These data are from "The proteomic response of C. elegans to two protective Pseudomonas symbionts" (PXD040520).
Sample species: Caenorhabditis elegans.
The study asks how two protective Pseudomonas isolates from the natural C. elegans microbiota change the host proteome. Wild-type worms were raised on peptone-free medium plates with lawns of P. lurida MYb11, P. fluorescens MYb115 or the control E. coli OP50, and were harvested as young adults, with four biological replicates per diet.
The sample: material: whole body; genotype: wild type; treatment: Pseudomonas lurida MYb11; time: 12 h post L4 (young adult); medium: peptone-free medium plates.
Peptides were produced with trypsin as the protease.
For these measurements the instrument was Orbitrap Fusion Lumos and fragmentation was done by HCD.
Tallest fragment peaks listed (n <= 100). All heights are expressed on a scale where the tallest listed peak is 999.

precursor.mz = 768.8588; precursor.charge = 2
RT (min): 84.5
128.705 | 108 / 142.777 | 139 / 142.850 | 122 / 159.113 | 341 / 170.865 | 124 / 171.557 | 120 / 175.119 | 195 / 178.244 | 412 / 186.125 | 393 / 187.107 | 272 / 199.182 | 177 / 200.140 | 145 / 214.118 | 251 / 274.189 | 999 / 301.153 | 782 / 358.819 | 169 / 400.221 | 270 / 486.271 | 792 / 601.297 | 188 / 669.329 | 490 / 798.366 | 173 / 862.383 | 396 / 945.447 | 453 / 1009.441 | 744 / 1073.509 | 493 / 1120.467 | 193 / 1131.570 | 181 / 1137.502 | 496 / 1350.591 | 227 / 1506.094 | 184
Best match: SVNVQFNM[Oxidation]DPDVR (99%)
PTMs: oxidation on M8
Formula: C64H101N19O23S
Theoretical neutral mass: 1535.7038 Da
Bonds covered: 9 of 12
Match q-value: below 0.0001
Protein match: Peptidase S28 (pcp-3, O02252)
Position in protein: 154-166
Species: Caenorhabditis elegans
Order taken from the database: S1-V2, N7-M8, P10-D11
Peaks accounted for: y2 at 274.189, y4 at 486.271, b3 at 301.153, y8 at 1009.441, y9 at 1137.502, y9-CH4SO at 1073.509, y8-CH4SO at 945.447, y7 at 862.383, internal VN-CO at 186.125, a2 at 159.113, b2 at 187.107, b4 at 400.221, internal VN at 214.118, y11 at 1350.591, y1 at 175.119, y9-NH3 at 1120.467, y5 at 601.297